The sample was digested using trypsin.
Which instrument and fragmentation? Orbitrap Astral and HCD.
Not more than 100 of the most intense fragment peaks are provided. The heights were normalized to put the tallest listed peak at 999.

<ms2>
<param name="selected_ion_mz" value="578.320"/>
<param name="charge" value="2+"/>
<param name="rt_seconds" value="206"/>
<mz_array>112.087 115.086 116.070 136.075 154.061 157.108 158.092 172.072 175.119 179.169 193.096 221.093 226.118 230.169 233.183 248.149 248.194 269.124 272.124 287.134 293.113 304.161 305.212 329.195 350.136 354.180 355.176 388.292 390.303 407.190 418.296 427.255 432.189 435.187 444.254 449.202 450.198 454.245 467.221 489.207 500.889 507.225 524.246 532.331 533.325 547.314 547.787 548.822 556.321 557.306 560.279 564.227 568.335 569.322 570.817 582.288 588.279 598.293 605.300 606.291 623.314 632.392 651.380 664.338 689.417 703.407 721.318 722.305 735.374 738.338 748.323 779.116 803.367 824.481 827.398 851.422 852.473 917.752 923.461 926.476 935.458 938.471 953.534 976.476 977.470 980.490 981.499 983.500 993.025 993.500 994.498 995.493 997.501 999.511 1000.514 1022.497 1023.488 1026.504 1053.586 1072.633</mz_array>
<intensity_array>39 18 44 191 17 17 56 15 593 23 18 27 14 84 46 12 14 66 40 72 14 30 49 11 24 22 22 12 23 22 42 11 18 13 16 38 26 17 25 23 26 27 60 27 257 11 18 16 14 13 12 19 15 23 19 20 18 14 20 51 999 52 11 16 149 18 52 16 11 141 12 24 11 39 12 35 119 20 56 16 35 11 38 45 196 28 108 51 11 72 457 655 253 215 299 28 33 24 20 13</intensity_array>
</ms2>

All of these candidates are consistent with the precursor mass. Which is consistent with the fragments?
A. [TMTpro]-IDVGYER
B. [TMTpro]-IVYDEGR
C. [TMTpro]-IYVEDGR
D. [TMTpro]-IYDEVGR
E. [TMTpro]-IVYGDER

Answer: A

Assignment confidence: very strong, 99%
Ion assignments:
- y1+, 175.119
- y2+, 304.161
- y3+, 467.221
- y4+, 524.246
- y5+, 623.314
- y6+, 738.338
- b1+, 418.296
- b2+, 533.325
- b3+, 632.392
- b4+, 689.417
- b5+, 852.473
- y1-H2O+, 157.108
- y1-NH3+, 158.092
- y2-NH3+, 287.134
- y3-NH3+, 450.198
- y4-NH3+, 507.225
- y5-H2O+, 605.300
- y5-NH3+, 606.291
- y6-NH3+, 721.318
- a1+, 390.303
- a5+, 824.481
- GY-CO internal, 193.096
- GY internal, 221.093
- DVG internal, 272.124
- YE internal, 293.113
- GYE internal, 350.136
- DVGY internal, 435.187
- VGYE internal, 449.202
- imm R-NH3, 112.087
- imm Y, 136.075
- cleaved tag, 305.212